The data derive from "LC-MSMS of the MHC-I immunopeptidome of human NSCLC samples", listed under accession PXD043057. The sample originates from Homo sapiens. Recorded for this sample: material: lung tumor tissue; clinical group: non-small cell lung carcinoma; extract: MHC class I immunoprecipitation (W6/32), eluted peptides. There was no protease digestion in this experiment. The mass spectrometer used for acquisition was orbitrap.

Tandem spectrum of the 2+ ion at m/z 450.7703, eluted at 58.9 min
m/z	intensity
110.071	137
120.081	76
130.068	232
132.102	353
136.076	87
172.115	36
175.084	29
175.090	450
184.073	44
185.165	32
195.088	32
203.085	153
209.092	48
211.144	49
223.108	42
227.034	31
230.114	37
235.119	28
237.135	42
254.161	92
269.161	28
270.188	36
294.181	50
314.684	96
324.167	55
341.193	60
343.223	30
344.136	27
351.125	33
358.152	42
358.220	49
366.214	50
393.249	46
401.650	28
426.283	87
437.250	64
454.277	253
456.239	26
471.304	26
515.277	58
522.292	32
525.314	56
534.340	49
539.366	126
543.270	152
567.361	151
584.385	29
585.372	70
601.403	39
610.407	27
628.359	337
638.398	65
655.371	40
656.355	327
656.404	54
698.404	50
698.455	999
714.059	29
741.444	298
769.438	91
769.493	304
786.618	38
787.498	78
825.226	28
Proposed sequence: MAPRSLLL - good, 95%
Modifications: none | Chemical formula: C40H73N11O10S | Calculated monoisotopic mass: 899.5263 Da | Error: -0.2 ppm | Share of listed intensity explained: 62% | Bond coverage: 7 of 7 | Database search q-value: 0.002 | From protein: HLA class I histocompatibility antigen, alpha chain F (HLA-F, P30511) | Residues: 1-8 | Organism: Homo sapiens | Order not shown by the fragments: none
Identified fragments: 132.102 (y1), 601.403 (y5), 698.455 (y6), 769.493 (y7), 203.085 (b2), 456.239 (b4), 543.270 (b5), 656.355 (b6), 769.438 (b7), 175.090 (a2), 515.277 (a5), 628.359 (a6), 741.444 (a7), 254.161 (int. PR), 341.193 (int. PRS), 454.277 (int. PRSL), 567.361 (int. PRSLL)